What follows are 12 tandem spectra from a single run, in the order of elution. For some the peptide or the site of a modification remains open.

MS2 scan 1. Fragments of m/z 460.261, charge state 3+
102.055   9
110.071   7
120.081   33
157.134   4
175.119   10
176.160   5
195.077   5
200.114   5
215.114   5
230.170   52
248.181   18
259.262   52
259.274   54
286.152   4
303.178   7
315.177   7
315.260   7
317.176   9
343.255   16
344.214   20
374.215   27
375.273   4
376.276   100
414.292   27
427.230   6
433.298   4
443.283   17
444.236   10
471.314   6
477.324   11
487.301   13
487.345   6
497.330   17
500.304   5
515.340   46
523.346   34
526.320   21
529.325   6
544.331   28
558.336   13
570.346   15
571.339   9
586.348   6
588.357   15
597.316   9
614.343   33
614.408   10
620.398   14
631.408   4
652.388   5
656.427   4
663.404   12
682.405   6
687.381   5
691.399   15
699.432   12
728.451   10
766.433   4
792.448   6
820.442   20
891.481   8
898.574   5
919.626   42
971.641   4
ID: [TMT6plex]-NVTFEAIAAGR picked at isotope +1
Conf.: very strong, 99%
Fragment assignments:
102.055   9 immonium E
110.071   7 none
120.081   33 immonium F
157.134   4 none
175.119   10 y1
176.160   5 none
195.077   5 none
200.114   5 none
215.114   5 y2-NH3
230.170   52 whole tag
248.181   18 none
259.262   52 none
259.274   54 none
286.152   4 y3-NH3
303.178   7 y3
315.177   7 none
315.260   7 none
317.176   9 none
343.255   16 none
344.214   20 b1
374.215   27 y4
375.273   4 none
376.276   100 none
414.292   27 none
427.230   6 none
433.298   4 none
443.283   17 b2
444.236   10 none
471.314   6 none
477.324   11 none
487.301   13 y5
487.345   6 none
497.330   17 none
500.304   5 none
515.340   46 none
523.346   34 none
526.320   21 b3-H2O
529.325   6 none
544.331   28 b3
558.336   13 y6
570.346   15 none
571.339   9 none
586.348   6 none
588.357   15 none
597.316   9 none
614.343   33 none
614.408   10 none
620.398   14 none
631.408   4 none
652.388   5 none
656.427   4 none
663.404   12 a4
682.405   6 none
687.381   5 y7
691.399   15 b4
699.432   12 none
728.451   10 none
766.433   4 none
792.448   6 a5
820.442   20 b5
891.481   8 b6
898.574   5 none
919.626   42 none
971.641   4 none

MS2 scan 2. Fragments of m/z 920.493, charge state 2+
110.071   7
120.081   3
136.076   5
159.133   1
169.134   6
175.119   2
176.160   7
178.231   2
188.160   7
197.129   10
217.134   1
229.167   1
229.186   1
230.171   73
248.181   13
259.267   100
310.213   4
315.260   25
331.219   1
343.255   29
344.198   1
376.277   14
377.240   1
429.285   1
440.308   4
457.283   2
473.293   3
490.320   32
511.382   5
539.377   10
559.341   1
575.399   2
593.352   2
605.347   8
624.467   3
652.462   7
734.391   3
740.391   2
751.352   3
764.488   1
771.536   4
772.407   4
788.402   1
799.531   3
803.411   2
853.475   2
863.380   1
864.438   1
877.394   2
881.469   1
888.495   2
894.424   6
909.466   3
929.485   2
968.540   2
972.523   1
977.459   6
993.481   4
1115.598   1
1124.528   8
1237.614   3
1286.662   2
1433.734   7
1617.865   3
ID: [TMT6plex]-LPVIFM[Oxidation]C[Carbamidomethyl]EN[Deamidated]NK[TMT6plex]
Conf.: very strong, 99%
Fragment assignments:
110.071   7 none
120.081   3 immonium F
136.076   5 none
159.133   1 none
169.134   6 none
175.119   2 none
176.160   7 none
178.231   2 none
188.160   7 none
197.129   10 none
217.134   1 none
229.167   1 none
229.186   1 none
230.171   73 whole tag
248.181   13 none
259.267   100 none
310.213   4 internal PVI
315.260   25 a1
331.219   1 none
343.255   29 b1
344.198   1 none
376.277   14 y1
377.240   1 none
429.285   1 none
440.308   4 b2
457.283   2 internal PVIF
473.293   3 y2-NH3
490.320   32 y2
511.382   5 a3
539.377   10 b3
559.341   1 none
575.399   2 none
593.352   2 none
605.347   8 y3
624.467   3 a4
652.462   7 b4
734.391   3 y4
740.391   2 none
751.352   3 none
764.488   1 none
771.536   4 a5
772.407   4 none
788.402   1 none
799.531   3 b5
803.411   2 none
853.475   2 none
863.380   1 none
864.438   1 none
877.394   2 y5-NH3
881.469   1 none
888.495   2 prec-CH4SO 2+
894.424   6 y5
909.466   3 none
929.485   2 none
968.540   2 none
972.523   1 none
977.459   6 y6-CH4SO
993.481   4 none
1115.598   1 none
1124.528   8 y7-CH4SO
1237.614   3 y8-CH4SO
1286.662   2 b9-CH4SO
1433.734   7 y10-CH4SO
1617.865   3 none

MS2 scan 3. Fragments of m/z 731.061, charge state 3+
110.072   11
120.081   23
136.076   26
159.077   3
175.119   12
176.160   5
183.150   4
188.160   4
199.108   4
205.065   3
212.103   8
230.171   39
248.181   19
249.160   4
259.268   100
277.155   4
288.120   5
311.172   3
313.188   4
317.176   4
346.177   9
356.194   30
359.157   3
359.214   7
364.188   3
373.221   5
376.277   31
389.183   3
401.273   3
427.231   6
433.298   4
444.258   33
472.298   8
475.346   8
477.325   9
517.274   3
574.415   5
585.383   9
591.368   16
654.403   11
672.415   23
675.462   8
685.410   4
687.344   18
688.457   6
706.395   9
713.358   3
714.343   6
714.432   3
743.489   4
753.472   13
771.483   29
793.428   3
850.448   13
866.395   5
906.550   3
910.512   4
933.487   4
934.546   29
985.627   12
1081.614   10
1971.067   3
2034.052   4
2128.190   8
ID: [TMT6plex]-ELLSVYFIM[Oxidation]GSN[Deamidated]NTK[TMT6plex]
Conf.: very strong, 98%
Fragment assignments:
110.072   11 none
120.081   23 immonium F
136.076   26 immonium Y
159.077   3 none
175.119   12 none
176.160   5 none
183.150   4 none
188.160   4 none
199.108   4 none
205.065   3 none
212.103   8 none
230.171   39 whole tag
248.181   19 none
249.160   4 none
259.268   100 none
277.155   4 none
288.120   5 none
311.172   3 none
313.188   4 none
317.176   4 none
346.177   9 none
356.194   30 none
359.157   3 none
359.214   7 b1
364.188   3 none
373.221   5 none
376.277   31 y1
389.183   3 none
401.273   3 none
427.231   6 none
433.298   4 none
444.258   33 none
472.298   8 b2
475.346   8 none
477.325   9 y2
517.274   3 none
574.415   5 none
585.383   9 b3
591.368   16 y3
654.403   11 b4-H2O
672.415   23 b4
675.462   8 none
685.410   4 none
687.344   18 none
688.457   6 none
706.395   9 y4
713.358   3 none
714.343   6 none
714.432   3 none
743.489   4 a5
753.472   13 b5-H2O
771.483   29 b5
793.428   3 y5
850.448   13 y6
866.395   5 none
906.550   3 a6
910.512   4 none
933.487   4 y7-CH4SO
934.546   29 b6
985.627   12 none
1081.614   10 b7
1971.067   3 none
2034.052   4 none
2128.190   8 none

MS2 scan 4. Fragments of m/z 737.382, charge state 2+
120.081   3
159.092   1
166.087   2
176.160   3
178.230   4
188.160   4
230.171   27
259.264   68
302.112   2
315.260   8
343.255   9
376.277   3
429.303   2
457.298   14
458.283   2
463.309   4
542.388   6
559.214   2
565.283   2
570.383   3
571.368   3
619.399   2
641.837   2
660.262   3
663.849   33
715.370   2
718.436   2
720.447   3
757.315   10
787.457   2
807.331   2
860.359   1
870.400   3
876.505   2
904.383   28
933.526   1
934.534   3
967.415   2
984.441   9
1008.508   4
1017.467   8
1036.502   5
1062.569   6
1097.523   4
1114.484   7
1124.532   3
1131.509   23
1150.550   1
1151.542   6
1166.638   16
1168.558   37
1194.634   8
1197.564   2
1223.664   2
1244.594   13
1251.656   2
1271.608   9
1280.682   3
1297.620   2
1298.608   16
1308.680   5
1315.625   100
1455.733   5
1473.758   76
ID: [TMT6plex]-LNIPFTAGEGGF plus a sodium ion in place of a proton (+21.982 Da), site not determined
Conf.: strong, 90%
Fragment assignments:
120.081   3 immonium F
159.092   1 none
166.087   2 y1
176.160   3 none
178.230   4 none
188.160   4 none
230.171   27 whole tag
259.264   68 none
302.112   2 none
315.260   8 a1
343.255   9 b1
376.277   3 none
429.303   2 a2
457.298   14 b2
458.283   2 none
463.309   4 none
542.388   6 a3
559.214   2 y6
565.283   2 none
570.383   3 b3
571.368   3 none
619.399   2 none
641.837   2 none
660.262   3 y7
663.849   33 none
715.370   2 none
718.436   2 none
720.447   3 none
757.315   10 none
787.457   2 none
807.331   2 y8
860.359   1 none
870.400   3 none
876.505   2 none
904.383   28 y9
933.526   1 none
934.534   3 none
967.415   2 none
984.441   9 none
1008.508   4 none
1017.467   8 y10
1036.502   5 none
1062.569   6 none
1097.523   4 none
1114.484   7 y11-NH3
1124.532   3 none
1131.509   23 y11
1150.550   1 none
1151.542   6 none
1166.638   16 a9
1168.558   37 none
1194.634   8 b9
1197.564   2 none
1223.664   2 a10
1244.594   13 none
1251.656   2 b10
1271.608   9 none
1280.682   3 a11
1297.620   2 none
1298.608   16 none
1308.680   5 b11
1315.625   100 none
1455.733   5 none
1473.758   76 prec

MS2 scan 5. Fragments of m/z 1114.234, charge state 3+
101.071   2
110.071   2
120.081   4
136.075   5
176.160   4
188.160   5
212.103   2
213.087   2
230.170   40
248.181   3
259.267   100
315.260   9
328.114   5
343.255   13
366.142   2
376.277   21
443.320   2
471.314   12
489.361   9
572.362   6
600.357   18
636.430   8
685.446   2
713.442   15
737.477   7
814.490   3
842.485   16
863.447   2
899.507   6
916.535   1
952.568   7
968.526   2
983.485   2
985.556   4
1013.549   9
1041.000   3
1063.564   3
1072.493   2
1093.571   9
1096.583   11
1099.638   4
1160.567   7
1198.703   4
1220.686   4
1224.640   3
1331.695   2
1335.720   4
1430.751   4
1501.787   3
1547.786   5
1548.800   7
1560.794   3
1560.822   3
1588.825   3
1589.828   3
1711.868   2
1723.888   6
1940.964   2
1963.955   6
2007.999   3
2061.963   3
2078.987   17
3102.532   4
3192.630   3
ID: [TMT6plex]-LQELEGNM[Oxidation]QIAASYPDDVFSQTFLK[TMT6plex] plus a sodium ion in place of a proton (+21.982 Da), site not determined
Conf.: strong, 90%
Fragment assignments:
101.071   2 immonium Q
110.071   2 none
120.081   4 immonium F
136.075   5 immonium Y
176.160   4 none
188.160   5 none
212.103   2 none
213.087   2 none
230.170   40 whole tag
248.181   3 none
259.267   100 none
315.260   9 a1
328.114   5 none
343.255   13 b1
366.142   2 none
376.277   21 y1
443.320   2 a2
471.314   12 b2
489.361   9 y2
572.362   6 a3
600.357   18 b3
636.430   8 y3
685.446   2 a4
713.442   15 b4
737.477   7 y4
814.490   3 a5
842.485   16 b5
863.447   2 none
899.507   6 b6
916.535   1 none
952.568   7 y6
968.526   2 none
983.485   2 none
985.556   4 a7
1013.549   9 b7
1041.000   3 none
1063.564   3 none
1072.493   2 none
1093.571   9 none
1096.583   11 b8-CH4SO
1099.638   4 y7
1160.567   7 none
1198.703   4 y8
1220.686   4 none
1224.640   3 b9-CH4SO
1331.695   2 none
1335.720   4 y9
1430.751   4 none
1501.787   3 none
1547.786   5 y11
1548.800   7 y11 13C
1560.794   3 none
1560.822   3 none
1588.825   3 none
1589.828   3 none
1711.868   2 none
1723.888   6 none
1940.964   2 none
1963.955   6 none
2007.999   3 none
2061.963   3 none
2078.987   17 b17-CH4SO
3102.532   4 none
3192.630   3 none

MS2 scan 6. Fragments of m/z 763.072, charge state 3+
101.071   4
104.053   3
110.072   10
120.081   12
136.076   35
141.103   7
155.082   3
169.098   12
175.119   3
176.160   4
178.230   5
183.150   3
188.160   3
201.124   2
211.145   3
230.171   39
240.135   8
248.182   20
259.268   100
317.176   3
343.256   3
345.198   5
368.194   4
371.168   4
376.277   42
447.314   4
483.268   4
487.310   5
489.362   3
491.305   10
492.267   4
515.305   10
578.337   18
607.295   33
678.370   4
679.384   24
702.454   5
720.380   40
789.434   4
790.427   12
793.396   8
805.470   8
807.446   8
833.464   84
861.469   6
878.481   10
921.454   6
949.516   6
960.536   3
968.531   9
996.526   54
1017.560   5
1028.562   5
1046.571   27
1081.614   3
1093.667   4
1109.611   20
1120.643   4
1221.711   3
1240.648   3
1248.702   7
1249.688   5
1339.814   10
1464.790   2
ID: [TMT6plex]-FDDLLYLMPAAQTSDK[TMT6plex] picked at isotope +1
Conf.: very strong, 99%
Fragment assignments:
101.071   4 immonium Q
104.053   3 immonium M
110.072   10 none
120.081   12 immonium F
136.076   35 immonium Y
141.103   7 internal PA-CO
155.082   3 none
169.098   12 internal PA
175.119   3 none
176.160   4 none
178.230   5 none
183.150   3 none
188.160   3 none
201.124   2 none
211.145   3 none
230.171   39 whole tag
240.135   8 internal PAA
248.182   20 none
259.268   100 none
317.176   3 none
343.256   3 none
345.198   5 none
368.194   4 internal PAAQ
371.168   4 none
376.277   42 y1
447.314   4 none
483.268   4 none
487.310   5 none
489.362   3 none
491.305   10 y2
492.267   4 b2
515.305   10 none
578.337   18 y3
607.295   33 b3
678.370   4 none
679.384   24 y4
702.454   5 none
720.380   40 b4
789.434   4 y5-H2O
790.427   12 none
793.396   8 none
805.470   8 a5
807.446   8 y5
833.464   84 b5
861.469   6 none
878.481   10 y6
921.454   6 none
949.516   6 y7
960.536   3 none
968.531   9 a6
996.526   54 b6
1017.560   5 none
1028.562   5 y8-H2O
1046.571   27 y8
1081.614   3 a7
1093.667   4 none
1109.611   20 b7
1120.643   4 none
1221.711   3 none
1240.648   3 b8
1248.702   7 none
1249.688   5 none
1339.814   10 none
1464.790   2 none

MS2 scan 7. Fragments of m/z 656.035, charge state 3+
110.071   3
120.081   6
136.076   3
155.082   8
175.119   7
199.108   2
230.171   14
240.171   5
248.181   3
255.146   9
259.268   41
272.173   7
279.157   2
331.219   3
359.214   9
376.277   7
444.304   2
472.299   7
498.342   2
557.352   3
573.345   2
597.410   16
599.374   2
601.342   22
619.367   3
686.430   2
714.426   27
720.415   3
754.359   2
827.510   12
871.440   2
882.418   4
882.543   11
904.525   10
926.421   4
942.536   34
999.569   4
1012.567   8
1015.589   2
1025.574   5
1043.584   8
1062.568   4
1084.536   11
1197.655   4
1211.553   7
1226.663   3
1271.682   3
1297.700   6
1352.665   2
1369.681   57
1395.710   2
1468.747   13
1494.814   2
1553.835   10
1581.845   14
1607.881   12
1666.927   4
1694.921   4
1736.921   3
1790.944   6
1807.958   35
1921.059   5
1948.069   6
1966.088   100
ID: [TMT6plex]-ELFTLNDGLDVLIPR + a sodium ion in place of a proton (+21.982 Da) (site open)
Conf.: strong, 90%
Fragment assignments:
110.071   3 none
120.081   6 immonium F
136.076   3 none
155.082   8 none
175.119   7 y1
199.108   2 none
230.171   14 whole tag
240.171   5 none
248.181   3 none
255.146   9 y2-NH3
259.268   41 none
272.173   7 y2
279.157   2 none
331.219   3 a1
359.214   9 b1
376.277   7 none
444.304   2 a2
472.299   7 b2
498.342   2 y4
557.352   3 none
573.345   2 none
597.410   16 y5
599.374   2 none
601.342   22 none
619.367   3 b3
686.430   2 none
714.426   27 none
720.415   3 b4
754.359   2 none
827.510   12 none
871.440   2 none
882.418   4 none
882.543   11 y8
904.525   10 none
926.421   4 none
942.536   34 none
999.569   4 none
1012.567   8 none
1015.589   2 none
1025.574   5 none
1043.584   8 none
1062.568   4 none
1084.536   11 none
1197.655   4 none
1211.553   7 none
1226.663   3 none
1271.682   3 none
1297.700   6 none
1352.665   2 b10-NH3
1369.681   57 b10
1395.710   2 none
1468.747   13 b11
1494.814   2 none
1553.835   10 a12
1581.845   14 b12
1607.881   12 y14
1666.927   4 a13
1694.921   4 b13
1736.921   3 none
1790.944   6 none
1807.958   35 none
1921.059   5 none
1948.069   6 none
1966.088   100 prec

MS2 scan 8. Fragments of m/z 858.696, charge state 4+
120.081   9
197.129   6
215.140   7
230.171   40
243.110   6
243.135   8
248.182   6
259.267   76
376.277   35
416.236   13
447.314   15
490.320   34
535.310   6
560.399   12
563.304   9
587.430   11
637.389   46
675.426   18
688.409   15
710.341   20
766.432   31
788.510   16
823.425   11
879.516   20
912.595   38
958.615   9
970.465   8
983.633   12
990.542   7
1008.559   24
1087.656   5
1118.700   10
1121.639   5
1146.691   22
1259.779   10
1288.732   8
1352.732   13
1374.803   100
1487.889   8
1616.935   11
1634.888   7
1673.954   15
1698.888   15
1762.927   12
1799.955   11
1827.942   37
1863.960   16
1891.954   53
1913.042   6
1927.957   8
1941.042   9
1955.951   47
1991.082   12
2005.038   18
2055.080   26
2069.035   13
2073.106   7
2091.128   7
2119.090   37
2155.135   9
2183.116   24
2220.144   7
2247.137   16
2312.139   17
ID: [TMT6plex]-ADFM[Dioxidation]LMILRPTM[Oxidation]EELNQIELEFNK[TMT6plex]
Conf.: weak, 50%
Close rivals: [TMT6plex]-ADFMLM[Dioxidation]ILRPTM[Oxidation]EELNQIELEFNK[TMT6plex] [very weak, 35%]
Fragment assignments, taking the likeliest candidate:
120.081   9 immonium F
197.129   6 none
215.140   7 none
230.171   40 whole tag
243.110   6 none
243.135   8 none
248.182   6 none
259.267   76 none
376.277   35 y1
416.236   13 b2
447.314   15 none
490.320   34 y2
535.310   6 a3
560.399   12 none
563.304   9 b3
587.430   11 none
637.389   46 y3
675.426   18 none
688.409   15 none
710.341   20 none
766.432   31 y4
788.510   16 none
823.425   11 none
879.516   20 y5
912.595   38 none
958.615   9 none
970.465   8 b6
983.633   12 none
990.542   7 y6-H2O
1008.559   24 y6
1087.656   5 none
1118.700   10 none
1121.639   5 y7
1146.691   22 none
1259.779   10 none
1288.732   8 none
1352.732   13 b9
1374.803   100 none
1487.889   8 none
1616.935   11 none
1634.888   7 none
1673.954   15 none
1698.888   15 none
1762.927   12 none
1799.955   11 none
1827.942   37 none
1863.960   16 none
1891.954   53 b14-CH4SO
1913.042   6 none
1927.957   8 a14
1941.042   9 none
1955.951   47 b14
1991.082   12 none
2005.038   18 b15-CH4SO
2055.080   26 none
2069.035   13 b15
2073.106   7 none
2091.128   7 none
2119.090   37 b16-CH4SO
2155.135   9 none
2183.116   24 none
2220.144   7 none
2247.137   16 b17-CH4SO
2312.139   17 none

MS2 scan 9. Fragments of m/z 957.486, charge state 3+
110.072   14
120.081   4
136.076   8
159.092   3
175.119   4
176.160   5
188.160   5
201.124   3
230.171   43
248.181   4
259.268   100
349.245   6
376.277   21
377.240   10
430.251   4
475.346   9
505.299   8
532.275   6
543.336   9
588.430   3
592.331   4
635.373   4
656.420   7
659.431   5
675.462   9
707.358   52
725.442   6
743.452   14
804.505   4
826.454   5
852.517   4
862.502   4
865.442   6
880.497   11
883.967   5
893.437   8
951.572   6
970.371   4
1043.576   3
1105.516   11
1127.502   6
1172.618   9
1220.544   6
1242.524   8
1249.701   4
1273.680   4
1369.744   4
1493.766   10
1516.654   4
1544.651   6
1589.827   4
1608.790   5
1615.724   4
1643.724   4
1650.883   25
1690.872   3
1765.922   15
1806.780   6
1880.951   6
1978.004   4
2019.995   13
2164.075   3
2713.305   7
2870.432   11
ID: unidentified

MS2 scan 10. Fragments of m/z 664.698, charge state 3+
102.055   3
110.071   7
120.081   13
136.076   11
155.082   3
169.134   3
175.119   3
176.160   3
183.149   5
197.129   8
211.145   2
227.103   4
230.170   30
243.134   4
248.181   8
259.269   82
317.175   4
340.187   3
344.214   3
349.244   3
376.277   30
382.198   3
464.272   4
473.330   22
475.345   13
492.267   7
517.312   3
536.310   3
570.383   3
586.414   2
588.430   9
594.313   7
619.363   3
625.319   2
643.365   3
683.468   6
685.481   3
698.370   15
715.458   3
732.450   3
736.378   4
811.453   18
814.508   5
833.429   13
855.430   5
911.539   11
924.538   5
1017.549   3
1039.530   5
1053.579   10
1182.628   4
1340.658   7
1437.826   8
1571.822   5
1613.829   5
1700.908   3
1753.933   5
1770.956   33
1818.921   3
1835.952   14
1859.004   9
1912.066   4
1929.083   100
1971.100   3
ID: [TMT6plex]-FDM[Oxidation]LLTDVSDIVK[TMT6plex] + a sodium ion in place of a proton (+21.982 Da) (site open)
Conf.: weak, 40%
Fragment assignments:
102.055   3 none
110.071   7 none
120.081   13 immonium F
136.076   11 none
155.082   3 none
169.134   3 none
175.119   3 none
176.160   3 none
183.149   5 none
197.129   8 none
211.145   2 none
227.103   4 none
230.170   30 whole tag
243.134   4 none
248.181   8 none
259.269   82 none
317.175   4 none
340.187   3 none
344.214   3 none
349.244   3 a1
376.277   30 y1
382.198   3 none
464.272   4 a2
473.330   22 none
475.345   13 y2
492.267   7 b2
517.312   3 none
536.310   3 none
570.383   3 none
586.414   2 none
588.430   9 y3
594.313   7 none
619.363   3 none
625.319   2 none
643.365   3 prec-CH4SO 3+
683.468   6 none
685.481   3 none
698.370   15 none
715.458   3 none
732.450   3 none
736.378   4 none
811.453   18 none
814.508   5 none
833.429   13 none
855.430   5 none
911.539   11 y6
924.538   5 none
1017.549   3 b7-CH4SO
1039.530   5 none
1053.579   10 none
1182.628   4 none
1340.658   7 b10-CH4SO
1437.826   8 none
1571.822   5 none
1613.829   5 none
1700.908   3 none
1753.933   5 none
1770.956   33 none
1818.921   3 none
1835.952   14 none
1859.004   9 none
1912.066   4 none
1929.083   100 none
1971.100   3 none

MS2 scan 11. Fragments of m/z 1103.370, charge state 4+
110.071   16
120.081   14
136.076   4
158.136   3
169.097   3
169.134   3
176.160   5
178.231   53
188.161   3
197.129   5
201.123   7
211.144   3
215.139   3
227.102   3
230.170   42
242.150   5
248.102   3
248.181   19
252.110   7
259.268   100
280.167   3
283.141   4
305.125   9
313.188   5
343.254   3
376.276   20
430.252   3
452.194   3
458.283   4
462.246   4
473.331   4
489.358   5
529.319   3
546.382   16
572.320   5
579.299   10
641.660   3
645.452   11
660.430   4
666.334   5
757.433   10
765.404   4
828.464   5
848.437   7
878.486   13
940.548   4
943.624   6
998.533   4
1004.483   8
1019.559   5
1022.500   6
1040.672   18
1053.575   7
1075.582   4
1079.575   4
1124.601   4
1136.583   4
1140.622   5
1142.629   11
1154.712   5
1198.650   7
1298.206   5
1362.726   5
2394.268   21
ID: [TMT6plex]-FSDSVLLTDETIK[TMT6plex]EIEDISELAPLHNPANIVGIK[TMT6plex] picked at isotope +2
Conf.: strong, 90%
Fragment assignments:
110.071   16 immonium H
120.081   14 immonium F
136.076   4 none
158.136   3 none
169.097   3 none
169.134   3 none
176.160   5 none
178.231   53 none
188.161   3 none
197.129   5 none
201.123   7 none
211.144   3 none
215.139   3 none
227.102   3 none
230.170   42 whole tag
242.150   5 none
248.102   3 none
248.181   19 none
252.110   7 none
259.268   100 none
280.167   3 none
283.141   4 internal NPA
305.125   9 none
313.188   5 none
343.254   3 none
376.276   20 y1
430.252   3 none
452.194   3 none
458.283   4 none
462.246   4 internal PLHN
473.331   4 none
489.358   5 y2
529.319   3 none
546.382   16 y3
572.320   5 none
579.299   10 b3
641.660   3 none
645.452   11 y4
660.430   4 none
666.334   5 b4
757.433   10 none
765.404   4 b5
828.464   5 none
848.437   7 none
878.486   13 b6
940.548   4 none
943.624   6 y7
998.533   4 none
1004.483   8 none
1019.559   5 none
1022.500   6 none
1040.672   18 y8
1053.575   7 none
1075.582   4 none
1079.575   4 none
1124.601   4 none
1136.583   4 none
1140.622   5 none
1142.629   11 none
1154.712   5 y9
1198.650   7 none
1298.206   5 none
1362.726   5 none
2394.268   21 b17

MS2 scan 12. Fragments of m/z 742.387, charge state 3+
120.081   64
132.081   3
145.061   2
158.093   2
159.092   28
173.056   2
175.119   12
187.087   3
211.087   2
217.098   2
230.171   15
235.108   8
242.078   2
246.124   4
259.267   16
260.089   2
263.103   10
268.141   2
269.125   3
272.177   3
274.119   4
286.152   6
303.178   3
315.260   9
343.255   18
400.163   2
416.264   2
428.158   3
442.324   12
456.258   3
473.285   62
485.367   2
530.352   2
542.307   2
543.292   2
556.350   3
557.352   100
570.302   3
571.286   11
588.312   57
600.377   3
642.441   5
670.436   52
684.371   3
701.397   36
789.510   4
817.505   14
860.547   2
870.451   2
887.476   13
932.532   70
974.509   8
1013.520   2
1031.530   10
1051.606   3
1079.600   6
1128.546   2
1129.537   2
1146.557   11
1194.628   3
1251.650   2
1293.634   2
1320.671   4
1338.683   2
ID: [TMT6plex]-IVDIFDFN[Deamidated]GSWIN[Deamidated]GLQR
Conf.: very strong, 99%
Fragment assignments:
120.081   64 immonium F
132.081   3 none
145.061   2 internal GS
158.093   2 y1-NH3
159.092   28 immonium W
173.056   2 internal N[Deamidated]G
175.119   12 y1
187.087   3 none
211.087   2 none
217.098   2 none
230.171   15 whole tag
235.108   8 internal FD-CO
242.078   2 internal N[Deamidated]GS-H2O
246.124   4 internal SW-CO
259.267   16 none
260.089   2 internal N[Deamidated]GS
263.103   10 internal FD
268.141   2 none
269.125   3 none
272.177   3 none
274.119   4 internal SW
286.152   6 y2-NH3
303.178   3 y2
315.260   9 a1
343.255   18 b1
400.163   2 none
416.264   2 y3
428.158   3 none
442.324   12 b2
456.258   3 y4-NH3
473.285   62 y4
485.367   2 none
530.352   2 none
542.307   2 none
543.292   2 none
556.350   3 none
557.352   100 b3
570.302   3 none
571.286   11 y5-NH3
588.312   57 y5
600.377   3 none
642.441   5 a4
670.436   52 b4
684.371   3 y6-NH3
701.397   36 y6
789.510   4 a5
817.505   14 b5
860.547   2 none
870.451   2 y7-NH3
887.476   13 y7
932.532   70 b6
974.509   8 y8
1013.520   2 y9-H2O
1031.530   10 y9
1051.606   3 a7
1079.600   6 b7
1128.546   2 y10-H2O
1129.537   2 y10-NH3
1146.557   11 y10
1194.628   3 b8
1251.650   2 b9
1293.634   2 y11
1320.671   4 b10-H2O
1338.683   2 b10

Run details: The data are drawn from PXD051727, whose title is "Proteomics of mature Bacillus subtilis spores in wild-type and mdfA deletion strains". Sample from Bacillus subtilis PY79. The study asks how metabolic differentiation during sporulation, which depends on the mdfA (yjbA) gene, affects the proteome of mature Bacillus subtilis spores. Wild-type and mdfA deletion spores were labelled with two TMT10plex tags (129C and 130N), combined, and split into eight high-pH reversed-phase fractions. Sample details: strain: PY79; material: mature spores; extract: high pH reversed-phase peptide fraction; fraction: 5. Protein digestion was performed with trypsin. Measured on Orbitrap Fusion.